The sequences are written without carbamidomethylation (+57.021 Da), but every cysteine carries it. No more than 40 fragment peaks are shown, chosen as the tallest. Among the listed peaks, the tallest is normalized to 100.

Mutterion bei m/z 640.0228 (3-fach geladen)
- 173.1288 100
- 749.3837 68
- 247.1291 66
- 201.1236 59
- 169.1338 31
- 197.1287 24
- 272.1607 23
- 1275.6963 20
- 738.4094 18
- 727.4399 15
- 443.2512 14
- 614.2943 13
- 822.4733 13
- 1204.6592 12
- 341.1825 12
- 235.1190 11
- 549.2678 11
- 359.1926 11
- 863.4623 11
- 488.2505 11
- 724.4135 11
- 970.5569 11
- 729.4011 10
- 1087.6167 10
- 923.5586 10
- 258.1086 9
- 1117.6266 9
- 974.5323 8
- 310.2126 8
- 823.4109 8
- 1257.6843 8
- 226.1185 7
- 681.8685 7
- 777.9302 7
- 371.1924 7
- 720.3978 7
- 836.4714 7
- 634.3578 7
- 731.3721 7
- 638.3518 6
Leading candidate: SIASFKDPKISTSLPVLD
Posterior probability: 99%
Mods: none; Formula: C87H144N20O28; Theoretical neutral mass: 1917.0459 Da; Share of listed intensity explained: 77%; Backbone bonds with an ion: 11 of 17; Protein match: Plastin-2 (Lcp1, Q61233); Protein's organism: Mus musculus; Measured neutral mass: 1917.047 Da
Annotation: y2 at 247.1291, y4 at 443.2512, b2 at 201.1236, b3 at 272.1607, b4 at 359.1926, b6 at 634.3578, b7 at 749.3837, b9 at 974.5323, b10 at 1087.6167, b12 at 1275.6963, b12^2 at 638.3518, b13^2 at 681.8685, b14^2 at 738.4094, b16^2 at 836.4714, b4-H2O at 341.1825, b5-H2O at 488.2505, b7-H2O at 731.3721, b12-H2O at 1257.6843, b14-H2O^2 at 729.4011, b15-H2O^2 at 777.9302, a2 at 173.1288, int(PV-CO) at 169.1338, int(PV) at 197.1287, int(LPV) at 310.2126

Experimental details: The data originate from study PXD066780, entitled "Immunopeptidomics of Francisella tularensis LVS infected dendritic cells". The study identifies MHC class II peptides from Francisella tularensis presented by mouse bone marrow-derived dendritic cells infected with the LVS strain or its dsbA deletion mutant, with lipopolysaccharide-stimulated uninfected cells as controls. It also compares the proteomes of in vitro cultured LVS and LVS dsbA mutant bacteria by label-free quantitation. Protease: none. Acquired on Q Exactive.